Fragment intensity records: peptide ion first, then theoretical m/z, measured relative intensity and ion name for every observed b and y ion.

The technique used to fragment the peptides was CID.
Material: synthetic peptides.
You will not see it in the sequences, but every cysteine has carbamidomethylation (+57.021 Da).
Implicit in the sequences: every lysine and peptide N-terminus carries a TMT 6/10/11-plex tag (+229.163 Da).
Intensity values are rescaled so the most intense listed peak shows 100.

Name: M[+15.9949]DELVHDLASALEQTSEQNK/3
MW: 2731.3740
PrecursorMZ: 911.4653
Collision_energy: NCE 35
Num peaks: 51
376.276 37 y1
377.206 10 b1
468.253 2 y6^2+
485.747 6 b6^2+
490.319 29 y2
492.233 5 b2
532.283 3 y7^2+
543.260 24 b7^2+
599.802 16 b8^2+
618.377 31 y3
621.275 5 b3
635.321 44 b9^2+
653.346 5 y9^2+
678.837 15 b10^2+
688.865 5 y10^2+
714.356 23 b11^2+
732.381 8 y11^2+
734.359 10 b4
747.420 26 y4
767.899 11 y12^2+
770.898 39 b12^2+
824.441 13 y13^2+
833.428 32 b5
834.452 60 y5
835.419 100 b13^2+
881.955 16 y14^2+
899.448 65 b14^2+
935.500 39 y6
950.484 40 y15^2+
970.487 10 b6
993.488 23 b16^2+
1000.018 5 y16^2+
1056.560 8 y17^2+
1058.009 27 b17^2+
1063.558 35 y7
1085.513 13 b7
1121.082 8 y18^2+
1122.039 42 b18^2+
1179.060 76 b19^2+
1192.601 32 y8
1198.598 3 b8
1269.635 11 b9
1305.685 18 y9
1356.667 3 b10
1376.722 5 y10
1427.704 5 b11
1463.754 11 y11
1534.791 3 y12
1540.788 3 b12
1647.875 3 y13
1669.830 2 b13

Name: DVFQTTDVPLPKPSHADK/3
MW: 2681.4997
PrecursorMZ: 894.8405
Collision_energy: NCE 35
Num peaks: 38
345.197 10 b1
376.276 28 y1
442.245 1 y6^2+
444.266 9 b2
491.303 5 y2
562.340 6 y3
591.334 13 b3
620.874 3 y7^2+
669.401 85 y8^2+
699.399 7 y4
719.393 17 b4
725.943 7 y9^2+
774.469 53 y10^2+
786.431 3 y5
820.440 9 b5
824.003 100 y11^2+
881.517 2 y12^2+
883.484 28 y6
900.519 5 b12^2+
921.488 4 b6
932.041 3 y13^2+
949.045 1 b13^2+
982.565 8 y14^2+
992.561 5 b14^2+
1036.515 79 b7
1046.594 4 y15^2+
1061.091 6 b15^2+
1096.609 3 b16^2+
1120.128 11 y16^2+
1135.583 37 b8
1154.123 36 b17^2+
1169.662 6 y17^2+
1232.636 3 b9
1240.741 2 y7
1337.794 14 y8
1345.720 13 b10
1450.878 2 y9
1547.931 6 y10

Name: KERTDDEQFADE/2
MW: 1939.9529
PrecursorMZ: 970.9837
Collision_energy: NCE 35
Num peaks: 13
587.428 2 b1
602.340 22 b6^2+
666.862 5 b7^2+
716.471 4 b2
730.891 7 b8^2+
804.425 9 b9^2+
839.944 7 b10^2+
853.321 2 y7
897.457 100 b11^2+
1088.646 7 b5
1203.673 9 b6
1225.497 2 y10
1332.716 1 b7